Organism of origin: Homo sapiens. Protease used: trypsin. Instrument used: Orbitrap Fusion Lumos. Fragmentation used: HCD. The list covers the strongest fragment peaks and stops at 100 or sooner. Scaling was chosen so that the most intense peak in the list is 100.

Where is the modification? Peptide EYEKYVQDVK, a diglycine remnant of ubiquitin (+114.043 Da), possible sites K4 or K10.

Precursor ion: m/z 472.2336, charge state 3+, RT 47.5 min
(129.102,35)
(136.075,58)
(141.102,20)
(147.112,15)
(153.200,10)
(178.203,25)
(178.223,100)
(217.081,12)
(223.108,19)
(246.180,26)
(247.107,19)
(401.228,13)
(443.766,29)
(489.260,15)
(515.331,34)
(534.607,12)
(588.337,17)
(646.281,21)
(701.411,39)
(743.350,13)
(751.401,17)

Take y2 at 246.180, y5 at 588.337 and y6 at 751.401: this evidence fits K4 and not K10. The modification resides on K4; written in full, EYEK[GG]YVQDVK.

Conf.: confident
Assigned peaks: 136.075 = Imm-Y; 129.102 = y1-H2O; 246.180 = y2; 646.281 = b4-H2O; 588.337 = y5; 751.401 = y6; 489.260 = y4; 147.112 = y1